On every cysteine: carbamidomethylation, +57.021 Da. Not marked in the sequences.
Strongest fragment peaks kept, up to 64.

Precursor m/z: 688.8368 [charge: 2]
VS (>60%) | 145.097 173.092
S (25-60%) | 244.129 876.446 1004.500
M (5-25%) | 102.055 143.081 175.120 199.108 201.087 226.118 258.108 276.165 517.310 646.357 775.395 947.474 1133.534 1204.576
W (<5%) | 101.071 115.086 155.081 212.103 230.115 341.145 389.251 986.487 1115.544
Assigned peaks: 101.07 [immonium Q], 102.06 [immonium E], 115.09 [internal AA-CO], 143.08 [internal AA], 145.10 [a2], 155.08 [b2-H2O], 173.09 [b2], 175.12 [y1], 201.09 [internal AE], 212.10 [internal GAT-H2O], 226.12 [b3-H2O], 230.12 [internal GAT], 244.13 [b3], 258.11 [internal EQ], 276.17 [y2], 389.25 [y3], 517.31 [y4], 646.36 [y5], 775.40 [y6], 876.45 [y7], 947.47 [y8], 986.49 [y9-H2O], 1004.50 [y9], 1115.54 [y10-H2O], 1133.53 [y10], 1204.58 [y11]
Proposed sequence: TAAEGATEEQLTR, 0.99
Chemical formula: C55H93N17O24
Bonds covered: 11 of 12
Residues the ladder does not order: T1-A2

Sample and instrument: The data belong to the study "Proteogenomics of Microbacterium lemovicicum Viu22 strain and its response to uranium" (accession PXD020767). Sampled organism(s): Microbacterium sp. LEw-1055. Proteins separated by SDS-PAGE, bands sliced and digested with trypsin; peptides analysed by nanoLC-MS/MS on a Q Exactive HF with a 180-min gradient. Experimental condition: strain: Viu22. Proteolytic enzyme: trypsin. Recorded on Q Exactive HF.